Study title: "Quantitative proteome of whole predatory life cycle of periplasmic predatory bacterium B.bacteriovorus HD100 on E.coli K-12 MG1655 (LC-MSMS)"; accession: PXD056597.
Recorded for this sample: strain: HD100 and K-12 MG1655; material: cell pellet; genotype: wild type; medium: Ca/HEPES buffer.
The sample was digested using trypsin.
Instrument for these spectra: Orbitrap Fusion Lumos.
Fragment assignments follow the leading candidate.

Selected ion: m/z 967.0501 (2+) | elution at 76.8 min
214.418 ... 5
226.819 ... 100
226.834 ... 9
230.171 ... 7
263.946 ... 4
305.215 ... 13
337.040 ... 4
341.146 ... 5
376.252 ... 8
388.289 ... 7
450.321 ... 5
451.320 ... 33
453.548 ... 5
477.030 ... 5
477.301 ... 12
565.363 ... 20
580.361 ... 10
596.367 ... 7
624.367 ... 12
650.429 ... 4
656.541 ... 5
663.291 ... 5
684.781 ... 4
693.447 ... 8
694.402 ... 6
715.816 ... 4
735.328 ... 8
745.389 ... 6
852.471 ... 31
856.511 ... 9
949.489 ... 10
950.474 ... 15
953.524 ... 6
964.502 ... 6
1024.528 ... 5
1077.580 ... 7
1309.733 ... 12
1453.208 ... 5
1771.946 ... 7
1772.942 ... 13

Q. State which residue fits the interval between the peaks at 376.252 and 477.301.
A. Observed difference: 101.049. Matching residue: threonine (T). Residue mass: 101.048.

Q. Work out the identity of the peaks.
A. 451.320 = y1 +K[TMTpro] | 580.361 = y2 +E | 693.447 = y3 +I | 856.511 = y4 +Y | 1309.733 = y8 | 376.252 = b1 +[TMTpro]-A | 477.301 = b2 +T | 624.367 = b3 +F | 964.502 = b6 +PEN | 1077.580 = b7 +I | 596.367 = a3 | 341.146 = internal-PEN | 305.215 = whole tag

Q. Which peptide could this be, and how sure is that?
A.
1) [TMTpro]-ATFPENIYIEK[TMTpro] - 99%

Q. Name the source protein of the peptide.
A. DUF218 domain-containing protein (Bd1767, Q6MM75), residues 144 to 154.

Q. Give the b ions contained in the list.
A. b1, b2, b3, b6 and b7.